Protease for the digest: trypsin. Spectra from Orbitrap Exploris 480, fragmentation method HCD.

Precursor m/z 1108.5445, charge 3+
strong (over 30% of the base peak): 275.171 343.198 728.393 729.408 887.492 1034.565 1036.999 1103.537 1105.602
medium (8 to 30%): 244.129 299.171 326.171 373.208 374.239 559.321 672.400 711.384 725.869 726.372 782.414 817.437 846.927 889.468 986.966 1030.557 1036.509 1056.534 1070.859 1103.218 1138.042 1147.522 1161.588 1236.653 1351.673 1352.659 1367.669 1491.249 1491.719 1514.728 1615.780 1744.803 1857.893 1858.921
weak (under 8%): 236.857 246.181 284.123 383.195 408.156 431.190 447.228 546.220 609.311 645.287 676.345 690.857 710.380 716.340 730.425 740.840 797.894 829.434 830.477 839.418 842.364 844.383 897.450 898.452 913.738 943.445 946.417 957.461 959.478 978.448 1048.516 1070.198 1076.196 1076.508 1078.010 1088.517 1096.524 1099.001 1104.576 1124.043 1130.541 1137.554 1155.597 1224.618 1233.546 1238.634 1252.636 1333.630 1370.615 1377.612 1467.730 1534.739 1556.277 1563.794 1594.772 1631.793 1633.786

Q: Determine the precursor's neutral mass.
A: 3322.612 Da. Working: subtract the proton mass 1.00728 from the m/z, then multiply by 3.

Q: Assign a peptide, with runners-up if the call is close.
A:
* VPEGFDANLIVSHALETYDM(ox)AFGTGLGQVAGK, probability 0.99

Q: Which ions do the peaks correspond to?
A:
275.171 → y3
374.239 → y4
559.321 → y6
672.400 → y7
830.477 → y9
887.492 → y10
1034.565 → y11
1105.602 → y12
1252.636 → y13
1367.669 → y14
1631.793 → y16
326.171 → b3
383.195 → b4
645.287 → b6
943.445 → b9
1056.534 → b10
1155.597 → b11
725.869 → b14++
1563.794 → b15
782.414 → b15++
846.927 → b16++
897.450 → b17++
1036.509 → b19++
1076.508 → y21-NH3++
1238.634 → y24-H2O++
1491.249 → y29-NH3++
1224.618 → b12-H2O
284.123 → internal PEG
299.171 → internal ANL
431.190 → internal PEGF
546.220 → internal PEGFD
726.372 → b14++ iso1

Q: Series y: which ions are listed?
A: y3, y4, y6, y7, y9, y10, y11, y12, y13, y14 and y16.

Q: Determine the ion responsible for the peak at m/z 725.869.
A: m/z 725.869 is due to b14++, that is, the first 14 residues (VPEGFDANLIVSHA), charge 2+.